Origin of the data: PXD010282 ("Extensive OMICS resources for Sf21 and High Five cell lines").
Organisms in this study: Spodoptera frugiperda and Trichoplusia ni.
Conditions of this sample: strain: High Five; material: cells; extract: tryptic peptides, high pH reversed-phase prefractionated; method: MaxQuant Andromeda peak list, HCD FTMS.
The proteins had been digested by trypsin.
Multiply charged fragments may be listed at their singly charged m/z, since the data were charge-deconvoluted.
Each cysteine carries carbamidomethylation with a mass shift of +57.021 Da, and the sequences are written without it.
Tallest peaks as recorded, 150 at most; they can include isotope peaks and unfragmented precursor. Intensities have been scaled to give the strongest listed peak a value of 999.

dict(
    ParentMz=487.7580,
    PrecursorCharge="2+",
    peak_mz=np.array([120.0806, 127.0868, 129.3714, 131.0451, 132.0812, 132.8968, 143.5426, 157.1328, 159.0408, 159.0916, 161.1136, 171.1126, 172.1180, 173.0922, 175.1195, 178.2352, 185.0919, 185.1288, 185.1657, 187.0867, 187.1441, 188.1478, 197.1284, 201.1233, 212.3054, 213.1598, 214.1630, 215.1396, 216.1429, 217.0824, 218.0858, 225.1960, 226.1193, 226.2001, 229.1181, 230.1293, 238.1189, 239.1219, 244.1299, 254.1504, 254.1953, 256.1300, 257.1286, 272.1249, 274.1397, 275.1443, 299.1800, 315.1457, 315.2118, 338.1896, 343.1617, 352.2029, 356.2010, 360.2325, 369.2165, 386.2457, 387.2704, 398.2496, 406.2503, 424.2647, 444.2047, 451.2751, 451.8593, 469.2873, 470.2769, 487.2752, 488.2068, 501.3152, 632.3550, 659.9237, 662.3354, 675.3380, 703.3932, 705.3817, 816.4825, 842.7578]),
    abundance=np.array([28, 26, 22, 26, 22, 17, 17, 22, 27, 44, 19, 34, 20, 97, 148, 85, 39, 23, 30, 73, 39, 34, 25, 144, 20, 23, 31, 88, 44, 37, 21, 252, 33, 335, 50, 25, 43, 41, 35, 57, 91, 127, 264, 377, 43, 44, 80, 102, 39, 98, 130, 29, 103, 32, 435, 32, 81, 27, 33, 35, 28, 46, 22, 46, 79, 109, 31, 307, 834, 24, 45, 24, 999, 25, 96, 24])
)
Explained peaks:
y1: 175.1195
y3: 387.2704
y4: 501.3152
y5: 632.3550
y6: 703.3932
y6^2: 352.2029
y7: 816.4825
b1: 159.0408
b2: 272.1249
b3: 343.1617
a1: 131.0451
a2: 244.1299
int LA-CO: 157.1328
int LA: 185.1288
int VL-CO: 185.1657
int VL: 213.1598
Top hit: [+43.0058]-DLAMNVLR
Confidence in the match: highly likely
Other candidates: none close
Mods: carbamylation on the N-terminus; Precursor error: -0.1 ppm; Bonds covered: 6 of 7; Source protein: Fatty acid synthase (LOC113498344, A0A7E5W0P0); Residues: 1395-1402; Measured neutral mass: 973.501 Da